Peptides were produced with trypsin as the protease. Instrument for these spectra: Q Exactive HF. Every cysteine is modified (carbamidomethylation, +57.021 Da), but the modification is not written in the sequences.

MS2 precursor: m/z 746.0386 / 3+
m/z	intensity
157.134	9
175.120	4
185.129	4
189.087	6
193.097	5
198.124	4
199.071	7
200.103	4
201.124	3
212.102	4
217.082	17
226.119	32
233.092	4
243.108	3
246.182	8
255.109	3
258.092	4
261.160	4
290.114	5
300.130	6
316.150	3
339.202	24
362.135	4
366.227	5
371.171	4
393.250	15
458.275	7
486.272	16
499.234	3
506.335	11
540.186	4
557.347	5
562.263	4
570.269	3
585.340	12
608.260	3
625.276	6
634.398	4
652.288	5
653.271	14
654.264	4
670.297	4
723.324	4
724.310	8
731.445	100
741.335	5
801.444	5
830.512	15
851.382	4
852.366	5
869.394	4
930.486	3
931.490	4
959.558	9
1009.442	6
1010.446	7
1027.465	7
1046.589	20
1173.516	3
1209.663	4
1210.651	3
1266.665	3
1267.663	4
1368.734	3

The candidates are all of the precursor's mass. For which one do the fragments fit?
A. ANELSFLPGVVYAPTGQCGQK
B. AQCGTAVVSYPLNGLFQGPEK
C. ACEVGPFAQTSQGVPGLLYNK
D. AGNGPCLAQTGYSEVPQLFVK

D, sequence AGNGPCLAQTGYSEVPQLFVK.

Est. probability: 99%
Labelled peaks: y2 (246.182); y3 (393.250); y4 (506.335); y5 (634.398); y6 (731.445); y6²⁺ (366.227); y7 (830.512); y8 (959.558); y9 (1046.589); y10 (1209.663); y11 (1266.665); b3 (243.108); b4 (300.130); b7 (670.297); b8 (741.335); b9 (869.394); b11 (1027.465); b6-NH3 (540.186); b7-H2O (652.288); b7-NH3 (653.271); b8-H2O (723.324); b8-NH3 (724.310); b9-H2O (851.382); b9-NH3 (852.366); b11-H2O (1009.442); b11-NH3 (1010.446); int(LA-CO) (157.134); int(LA) (185.129); int(SE-CO) (189.087); int(PQ-CO) (198.124); int(SE-H2O) (199.071); int(AQ) (200.103); int(SE) (217.082); int(PQ) (226.119); int(PC) (258.092); int(LF) (261.160); int(SEV) (316.150); int(PQL) (339.202); int(PQLF) (486.272); int(PCLAQ) (570.269); int(PQLFV) (585.340); y11 13C (1267.663)